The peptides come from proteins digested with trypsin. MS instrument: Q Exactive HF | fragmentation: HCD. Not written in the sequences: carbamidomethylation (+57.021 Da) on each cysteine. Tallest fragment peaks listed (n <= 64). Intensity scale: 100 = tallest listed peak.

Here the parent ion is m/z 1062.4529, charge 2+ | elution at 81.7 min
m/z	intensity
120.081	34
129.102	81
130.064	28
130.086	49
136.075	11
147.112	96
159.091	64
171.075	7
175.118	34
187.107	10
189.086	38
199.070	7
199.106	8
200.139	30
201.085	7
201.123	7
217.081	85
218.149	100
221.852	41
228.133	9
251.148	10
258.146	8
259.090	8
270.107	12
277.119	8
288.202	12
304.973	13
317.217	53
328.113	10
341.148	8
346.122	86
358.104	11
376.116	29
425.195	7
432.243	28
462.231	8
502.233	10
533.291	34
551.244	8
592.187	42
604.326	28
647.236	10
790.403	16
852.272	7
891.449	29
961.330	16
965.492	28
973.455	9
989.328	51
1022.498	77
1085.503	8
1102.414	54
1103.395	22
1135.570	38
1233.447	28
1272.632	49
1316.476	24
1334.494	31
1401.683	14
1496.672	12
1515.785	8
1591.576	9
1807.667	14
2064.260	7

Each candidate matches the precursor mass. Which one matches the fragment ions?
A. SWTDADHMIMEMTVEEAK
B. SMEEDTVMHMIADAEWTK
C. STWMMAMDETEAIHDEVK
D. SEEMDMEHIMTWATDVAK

Candidate D, SEEMDMEHIMTWATDVAK. Looking at matched b and y ions, we get 2 for A, 2 for B, 2 for C and 21 for D.

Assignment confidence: 99%
Labelled peaks:
129.102 → y1-H2O
130.086 → y1-NH3
147.112 → y1
159.091 → W immonium
189.086 → a2
199.070 → b2-H2O
200.139 → y2-H2O
201.123 → y2-NH3
217.081 → b2
218.149 → y2
251.148 → int(HI)
259.090 → int(EE)
317.217 → y3
328.113 → b3-H2O
346.122 → b3
358.104 → int(EMD-H2O)
376.116 → int(EMD)
432.243 → y4
533.291 → y5
592.187 → b5
604.326 → y6
790.403 → y7
852.272 → b7
891.449 → y8
961.330 → a8
989.328 → b8
1022.498 → y9
1102.414 → b9
1135.570 → y10
1233.447 → b10
1272.632 → y11
1316.476 → b11-H2O
1334.494 → b11
1401.683 → y12
1807.667 → b15